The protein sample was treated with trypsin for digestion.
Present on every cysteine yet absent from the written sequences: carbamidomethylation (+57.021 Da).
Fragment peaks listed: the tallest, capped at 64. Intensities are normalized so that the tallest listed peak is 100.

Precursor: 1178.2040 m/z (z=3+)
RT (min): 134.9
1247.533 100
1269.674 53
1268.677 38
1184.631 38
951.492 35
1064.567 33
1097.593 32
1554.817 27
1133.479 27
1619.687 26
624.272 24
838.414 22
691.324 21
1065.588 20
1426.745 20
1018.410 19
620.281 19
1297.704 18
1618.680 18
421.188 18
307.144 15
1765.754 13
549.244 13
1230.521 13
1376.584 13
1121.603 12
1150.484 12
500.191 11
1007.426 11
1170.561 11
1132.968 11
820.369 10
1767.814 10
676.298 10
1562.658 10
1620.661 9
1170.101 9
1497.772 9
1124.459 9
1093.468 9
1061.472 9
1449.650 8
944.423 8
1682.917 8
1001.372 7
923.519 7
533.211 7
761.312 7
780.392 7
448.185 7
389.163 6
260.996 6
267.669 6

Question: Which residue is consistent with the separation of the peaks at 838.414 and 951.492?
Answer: The two peaks differ by 113.078; this matches leucine or isoleucine (L/I), residue mass 113.084.

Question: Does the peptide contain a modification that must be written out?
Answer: No, none to report.

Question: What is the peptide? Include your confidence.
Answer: YKDQGFVILGFPCNQFGGQEPGSGEEAAQNCK
Assignment confidence: 99%

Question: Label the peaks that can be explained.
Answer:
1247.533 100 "y12"
1269.674 53 "b11 13C"
1268.677 38 "b11"
1184.631 38 "unknown"
951.492 35 "b8"
1064.567 33 "b9"
1097.593 32 "unknown"
1554.817 27 "unknown"
1133.479 27 "y21^2 13C"
1619.687 26 "y16 13C"
624.272 24 "y12^2"
838.414 22 "b7"
691.324 21 "y6"
1065.588 20 "unknown"
1426.745 20 "unknown"
1018.410 19 "unknown"
620.281 19 "y5"
1297.704 18 "unknown"
1618.680 18 "y16"
421.188 18 "y3"
307.144 15 "y2"
1765.754 13 "y17"
549.244 13 "y4"
1230.521 13 "y12-NH3"
1376.584 13 "y13"
1121.603 12 "b10"
1150.484 12 "y11"
500.191 11 "int PCNQ"
1007.426 11 "unknown"
1170.561 11 "unknown"
1132.968 11 "y21^2"
820.369 10 "y7"
1767.814 10 "unknown"
676.298 10 "unknown"
1562.658 10 "unknown"
1620.661 9 "unknown"
1170.101 9 "unknown"
1497.772 9 "unknown"
1124.459 9 "y21-NH3^2"
1093.468 9 "y10"
1061.472 9 "unknown"
1449.650 8 "unknown"
944.423 8 "unknown"
1682.917 8 "unknown"
1001.372 7 "unknown"
923.519 7 "unknown"
533.211 7 "unknown"
761.312 7 "unknown"
780.392 7 "unknown"
448.185 7 "int DQGF"
389.163 6 "unknown"
260.996 6 "unknown"
267.669 6 "unknown"

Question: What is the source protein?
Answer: Glutathione peroxidase homolog BsaA (bsaA, P64290), residues 52 to 83.